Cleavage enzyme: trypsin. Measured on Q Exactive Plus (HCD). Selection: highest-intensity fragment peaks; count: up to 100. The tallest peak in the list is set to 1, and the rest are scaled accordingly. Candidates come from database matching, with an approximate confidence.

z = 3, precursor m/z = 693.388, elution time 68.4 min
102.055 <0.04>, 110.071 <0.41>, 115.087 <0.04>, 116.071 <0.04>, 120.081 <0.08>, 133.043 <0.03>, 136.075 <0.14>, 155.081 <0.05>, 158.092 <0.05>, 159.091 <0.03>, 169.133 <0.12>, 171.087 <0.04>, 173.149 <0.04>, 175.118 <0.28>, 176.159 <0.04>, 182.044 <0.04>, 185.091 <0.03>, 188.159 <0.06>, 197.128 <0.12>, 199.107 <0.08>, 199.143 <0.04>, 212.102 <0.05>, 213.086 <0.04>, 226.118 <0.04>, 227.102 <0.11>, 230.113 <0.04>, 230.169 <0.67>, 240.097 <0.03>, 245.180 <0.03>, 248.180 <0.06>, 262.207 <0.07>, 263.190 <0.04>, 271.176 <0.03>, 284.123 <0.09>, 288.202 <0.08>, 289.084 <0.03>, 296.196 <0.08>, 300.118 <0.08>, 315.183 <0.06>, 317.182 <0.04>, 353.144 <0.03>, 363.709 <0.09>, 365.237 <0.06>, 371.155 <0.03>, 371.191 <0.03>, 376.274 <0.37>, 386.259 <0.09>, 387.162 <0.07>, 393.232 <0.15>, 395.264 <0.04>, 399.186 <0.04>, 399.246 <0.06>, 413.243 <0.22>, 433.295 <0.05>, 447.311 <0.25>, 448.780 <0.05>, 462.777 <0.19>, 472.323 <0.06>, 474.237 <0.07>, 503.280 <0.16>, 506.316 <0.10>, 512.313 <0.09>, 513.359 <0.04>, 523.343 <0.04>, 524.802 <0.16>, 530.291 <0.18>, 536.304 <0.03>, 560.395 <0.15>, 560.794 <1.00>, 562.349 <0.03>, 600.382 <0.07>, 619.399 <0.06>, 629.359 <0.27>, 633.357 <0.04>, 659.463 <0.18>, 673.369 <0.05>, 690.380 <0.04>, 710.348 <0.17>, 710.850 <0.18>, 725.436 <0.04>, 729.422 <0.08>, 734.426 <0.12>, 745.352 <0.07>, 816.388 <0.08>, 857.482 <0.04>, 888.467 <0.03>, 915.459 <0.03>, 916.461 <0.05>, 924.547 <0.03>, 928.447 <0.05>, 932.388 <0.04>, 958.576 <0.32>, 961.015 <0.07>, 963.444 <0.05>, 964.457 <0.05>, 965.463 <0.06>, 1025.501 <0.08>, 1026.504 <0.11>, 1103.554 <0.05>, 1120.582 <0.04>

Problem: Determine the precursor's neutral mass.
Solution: Neutral mass: 2077.142 Da; formula: (m/z − 1.00728) × 3.

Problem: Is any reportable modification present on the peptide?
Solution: Yes, it bears a TMT 6/10/11-plex tag on the N-terminus and a TMT 6/10/11-plex tag on K14.

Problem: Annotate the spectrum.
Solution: {"376.27": "y1", "447.31": "y2", "560.40": "y3", "659.46": "y4", "958.58": "y7", "393.23": "b1", "506.32": "b2", "619.40": "b3", "734.43": "b4", "503.28": "b6^2", "1120.58": "b7", "560.79": "b7^2", "710.35": "b10^2", "1103.55": "b7-17", "365.24": "a1", "300.12": "int. DPS", "387.16": "int. DRD", "399.19": "int. PSDV", "136.08": "immonium Y", "230.17": "tag ion", "710.85": "b10^2 isotope"}

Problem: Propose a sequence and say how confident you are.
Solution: [TMT6plex]-YLLDRDDPSDVLAK[TMT6plex]
Estimated confidence: confident, 99%

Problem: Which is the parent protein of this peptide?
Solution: Nuclear receptor coactivator 3 (Ncoa3, O09000), residues 732 to 745.

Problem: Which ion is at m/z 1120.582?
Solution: Peak at m/z 1120.582, assigned b7: the first 7 residues (YLLDRDD), charge 1+.

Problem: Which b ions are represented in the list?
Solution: b1, b2, b3, b4, b6, b7 and b10.